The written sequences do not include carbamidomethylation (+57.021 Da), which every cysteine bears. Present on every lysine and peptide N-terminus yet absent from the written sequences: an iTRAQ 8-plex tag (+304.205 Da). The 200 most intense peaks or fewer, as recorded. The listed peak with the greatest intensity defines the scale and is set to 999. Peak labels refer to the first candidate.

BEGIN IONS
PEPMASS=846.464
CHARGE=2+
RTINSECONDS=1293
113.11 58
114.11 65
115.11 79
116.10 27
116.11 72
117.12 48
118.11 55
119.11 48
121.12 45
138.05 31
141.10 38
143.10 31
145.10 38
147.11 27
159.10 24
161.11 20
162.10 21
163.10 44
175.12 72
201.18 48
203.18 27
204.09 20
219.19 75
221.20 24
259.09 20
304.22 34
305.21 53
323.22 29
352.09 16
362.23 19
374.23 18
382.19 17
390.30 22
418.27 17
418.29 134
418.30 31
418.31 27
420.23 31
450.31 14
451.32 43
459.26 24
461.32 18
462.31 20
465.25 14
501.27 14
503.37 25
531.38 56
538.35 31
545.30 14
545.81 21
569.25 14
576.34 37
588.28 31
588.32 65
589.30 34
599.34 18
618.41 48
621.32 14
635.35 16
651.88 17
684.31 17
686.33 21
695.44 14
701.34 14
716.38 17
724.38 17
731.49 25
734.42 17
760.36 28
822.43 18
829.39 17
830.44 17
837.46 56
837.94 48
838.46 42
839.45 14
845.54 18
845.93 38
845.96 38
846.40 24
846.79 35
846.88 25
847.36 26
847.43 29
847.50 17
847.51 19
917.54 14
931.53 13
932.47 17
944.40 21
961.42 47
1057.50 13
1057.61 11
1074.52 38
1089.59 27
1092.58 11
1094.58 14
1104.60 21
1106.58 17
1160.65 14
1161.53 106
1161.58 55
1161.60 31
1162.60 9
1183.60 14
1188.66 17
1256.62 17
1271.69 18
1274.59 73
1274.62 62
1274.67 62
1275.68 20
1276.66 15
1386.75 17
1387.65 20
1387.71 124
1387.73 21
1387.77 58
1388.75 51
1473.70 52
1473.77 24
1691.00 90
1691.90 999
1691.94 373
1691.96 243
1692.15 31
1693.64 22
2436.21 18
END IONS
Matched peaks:
113.11	reporter ion
114.11	reporter ion
115.11	reporter ion
116.10	reporter ion
116.11	reporter ion
117.12	reporter ion
118.11	reporter ion
119.11	reporter ion
121.12	reporter ion
175.12	y1
305.21	whole tag
390.30	a1
418.30	b1
459.26	y4
503.37	a2
531.38	b2
588.32	y5
618.41	b3
731.49	b4
760.36	y7
829.39	y8-H2O
837.46	prec-H2O++
837.94	prec-NH3++
944.40	y9-NH3
961.42	y9
1057.50	y10-NH3
1074.52	y10
1104.60	b8
1161.53	y11
1256.62	y12-H2O
1274.62	y12
Call: LISLNSGDENAVR
Confidence in the match: 99%
Monoisotopic mass: 1690.9157 Da
Bonds covered: 8 of 12
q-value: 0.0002
Precursor neutral mass: 1690.913 Da

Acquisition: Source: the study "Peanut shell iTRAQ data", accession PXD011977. Sample source (organism): Arachis hypogaea. The digesting enzyme was trypsin. Source instrument: TripleTOF 5600.